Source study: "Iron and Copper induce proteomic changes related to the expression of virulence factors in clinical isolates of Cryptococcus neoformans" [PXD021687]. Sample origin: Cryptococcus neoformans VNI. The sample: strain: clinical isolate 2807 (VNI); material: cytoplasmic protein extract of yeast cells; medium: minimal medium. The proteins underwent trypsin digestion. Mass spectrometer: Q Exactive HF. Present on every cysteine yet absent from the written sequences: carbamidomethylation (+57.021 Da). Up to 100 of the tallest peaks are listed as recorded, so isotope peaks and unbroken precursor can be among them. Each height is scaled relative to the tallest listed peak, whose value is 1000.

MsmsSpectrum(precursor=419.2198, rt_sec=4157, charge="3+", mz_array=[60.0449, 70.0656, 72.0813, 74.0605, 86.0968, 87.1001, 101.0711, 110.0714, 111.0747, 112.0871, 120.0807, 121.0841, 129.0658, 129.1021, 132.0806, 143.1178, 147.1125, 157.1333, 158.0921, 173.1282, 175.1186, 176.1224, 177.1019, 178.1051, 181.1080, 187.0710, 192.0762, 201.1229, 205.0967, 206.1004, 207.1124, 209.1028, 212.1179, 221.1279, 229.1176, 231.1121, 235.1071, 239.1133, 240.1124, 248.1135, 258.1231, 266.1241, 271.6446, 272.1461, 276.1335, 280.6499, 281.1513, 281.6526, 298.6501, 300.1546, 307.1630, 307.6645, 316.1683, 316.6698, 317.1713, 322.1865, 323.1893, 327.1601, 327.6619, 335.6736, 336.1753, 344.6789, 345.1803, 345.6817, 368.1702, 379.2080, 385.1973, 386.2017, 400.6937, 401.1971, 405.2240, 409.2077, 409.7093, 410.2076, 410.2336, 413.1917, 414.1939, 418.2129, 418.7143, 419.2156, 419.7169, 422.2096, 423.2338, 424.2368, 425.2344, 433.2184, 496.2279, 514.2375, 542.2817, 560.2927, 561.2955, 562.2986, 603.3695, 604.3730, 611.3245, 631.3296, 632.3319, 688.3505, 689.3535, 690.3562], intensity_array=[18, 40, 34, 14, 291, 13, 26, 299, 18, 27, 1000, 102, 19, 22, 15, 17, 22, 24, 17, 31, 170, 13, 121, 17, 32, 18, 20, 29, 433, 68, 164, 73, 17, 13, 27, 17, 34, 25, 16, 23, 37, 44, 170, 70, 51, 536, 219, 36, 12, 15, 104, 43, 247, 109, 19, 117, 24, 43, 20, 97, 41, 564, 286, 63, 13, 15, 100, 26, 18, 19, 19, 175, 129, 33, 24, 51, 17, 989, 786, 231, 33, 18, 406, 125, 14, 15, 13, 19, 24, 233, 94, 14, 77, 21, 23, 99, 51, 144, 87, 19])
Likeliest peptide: IDALTMADLHR
Chance of being right: 90%
Competing matches: none found
Formula: C53H90N16O17S; Precursor mass error: -1.2 ppm; Bond coverage: 5 of 10; From protein: Mitochondrial-processing peptidase subunit alpha (CNAG_02074, J9VVK3); Organism: Cryptococcus neoformans; Precursor neutral mass: 1254.638 Da
Identified fragments: 110.0714 H immonium | 86.0968 L/I immonium | 175.1186 y1 | 201.1229 a2 | 229.1176 b2 | 112.0871 R-17 immonium | 611.3245 y5 | 422.2096 y7^2 | 111.0747 H immonium M+1 | 158.0921 y1-17 | 300.1546 b3 | 74.0605 T immonium | 176.1224 y1 M+1 | 87.1001 L/I immonium M+1